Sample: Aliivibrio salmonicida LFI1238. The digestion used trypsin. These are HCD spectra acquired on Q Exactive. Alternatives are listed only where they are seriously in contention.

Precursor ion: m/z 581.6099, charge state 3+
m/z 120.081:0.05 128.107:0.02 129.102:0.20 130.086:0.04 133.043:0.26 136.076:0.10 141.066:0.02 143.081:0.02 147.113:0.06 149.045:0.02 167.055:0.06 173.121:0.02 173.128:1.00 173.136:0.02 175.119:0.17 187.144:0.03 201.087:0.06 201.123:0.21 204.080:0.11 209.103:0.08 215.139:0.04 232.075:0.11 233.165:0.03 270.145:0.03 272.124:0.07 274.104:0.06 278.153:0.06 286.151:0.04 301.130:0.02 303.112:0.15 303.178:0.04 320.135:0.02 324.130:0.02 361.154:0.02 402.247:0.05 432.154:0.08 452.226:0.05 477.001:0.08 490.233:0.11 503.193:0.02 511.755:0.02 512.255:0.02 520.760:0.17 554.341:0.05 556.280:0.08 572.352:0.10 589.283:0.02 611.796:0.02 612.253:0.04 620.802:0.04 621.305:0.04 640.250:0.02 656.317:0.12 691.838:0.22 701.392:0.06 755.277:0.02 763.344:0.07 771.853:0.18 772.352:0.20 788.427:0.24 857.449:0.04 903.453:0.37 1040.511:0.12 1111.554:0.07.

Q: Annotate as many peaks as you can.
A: 175.119 is y1 +R, 303.178 is y2 +Q, 402.247 is y3 +V, 572.352 is y5 +GL, 701.392 is y6 +E, 788.427 is y7 +S, 903.453 is y8 +N[+0.9840], 452.226 is y8^2, 1040.511 is y9 +H, 520.760 is y9^2, 1111.554 is y10 +A, 556.280 is y10^2, 620.802 is y11^2 +E, 656.317 is y12^2 +A, 691.838 is y13^2 +A, 771.853 is y14^2 +C[+57.0215], 201.123 is b2 +SL, 361.154 is b3 +C[+57.0215], 286.151 is y2-NH3, 511.755 is y9-H2O^2, 611.796 is y11-H2O^2, 763.344 is y14-NH3^2, 173.128 is a2, 143.081 is int. AA, 201.087 is int. AE, 204.080 is int. C[+57.0215]A-CO, 209.103 is int. AH, 232.075 is int. C[+57.0215]A, 272.124 is int. AAE, 274.104 is int. SEG, 303.112 is int. C[+57.0215]AA, 324.130 is int. AHN[+0.9840], 432.154 is int. C[+57.0215]AAE, 133.043 is imm. C(cam), 512.255 is y9-H2O^2 13C, 621.305 is y11^2 13C, 772.352 is y14^2 13C

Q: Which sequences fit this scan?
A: SLC[+57.0215]AAEAHN[+0.9840]SEGLVQR
Confidence: high, 99%

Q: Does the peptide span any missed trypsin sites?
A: None present.

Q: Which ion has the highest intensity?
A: The ion at m/z 173.128 is a2, corresponding to the first 2 residues (SL), charge 1+, minus CO.

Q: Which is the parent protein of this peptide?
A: Delta-aminolevulinic acid dehydratase (hemB, B6EHB2), residues 94 to 109.

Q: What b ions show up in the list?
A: b2 and b3.